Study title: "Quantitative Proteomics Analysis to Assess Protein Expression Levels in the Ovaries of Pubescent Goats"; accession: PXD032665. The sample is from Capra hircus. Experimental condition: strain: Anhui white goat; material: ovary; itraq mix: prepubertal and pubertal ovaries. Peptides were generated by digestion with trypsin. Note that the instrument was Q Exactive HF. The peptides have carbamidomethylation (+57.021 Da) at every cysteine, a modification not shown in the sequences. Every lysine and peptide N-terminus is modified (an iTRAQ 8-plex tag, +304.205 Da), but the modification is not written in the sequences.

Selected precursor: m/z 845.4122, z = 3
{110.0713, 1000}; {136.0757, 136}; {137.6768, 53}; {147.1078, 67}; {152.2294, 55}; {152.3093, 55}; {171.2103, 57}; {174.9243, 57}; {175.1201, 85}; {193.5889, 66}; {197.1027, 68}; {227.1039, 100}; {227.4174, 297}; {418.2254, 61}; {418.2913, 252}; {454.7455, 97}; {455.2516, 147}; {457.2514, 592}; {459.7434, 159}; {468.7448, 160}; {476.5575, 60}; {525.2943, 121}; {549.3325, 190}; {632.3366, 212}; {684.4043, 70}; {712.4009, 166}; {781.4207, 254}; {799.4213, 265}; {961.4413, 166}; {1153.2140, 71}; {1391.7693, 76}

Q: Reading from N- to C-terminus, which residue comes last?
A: R, that is, arginine.

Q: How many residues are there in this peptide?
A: Number of residues: 18.

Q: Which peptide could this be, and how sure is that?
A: IMYSHLVDYFPEYDGPQR
Reliability: 0.99

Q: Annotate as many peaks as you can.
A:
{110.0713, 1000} [imm H]; {136.0757, 136} [imm Y]; {137.6768, 53} [none]; {147.1078, 67} [none]; {152.2294, 55} [none]; {152.3093, 55} [none]; {171.2103, 57} [none]; {174.9243, 57} [none]; {175.1201, 85} [y1]; {193.5889, 66} [none]; {197.1027, 68} [none]; {227.1039, 100} [internal PE]; {227.4174, 297} [none]; {418.2254, 61} [none]; {418.2913, 252} [b1]; {454.7455, 97} [none]; {455.2516, 147} [none]; {457.2514, 592} [y4]; {459.7434, 159} [b5-H2O²⁺]; {468.7448, 160} [b5²⁺]; {476.5575, 60} [none]; {525.2943, 121} [b6²⁺]; {549.3325, 190} [b2]; {632.3366, 212} [b8²⁺]; {684.4043, 70} [a3]; {712.4009, 166} [b3]; {781.4207, 254} [b4-H2O]; {799.4213, 265} [b4]; {961.4413, 166} [y8]; {1153.2140, 71} [none]; {1391.7693, 76} [none]

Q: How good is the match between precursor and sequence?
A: Taking 845.4158 as the calculated m/z, the error equals -4.2 ppm.

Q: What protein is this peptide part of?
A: Guanine nucleotide-binding protein subunit alpha (GNAQ, A0A452E831), residues 283 to 300 (not unique: other genes encoding it, 3).

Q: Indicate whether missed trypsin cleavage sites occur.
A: No site was missed.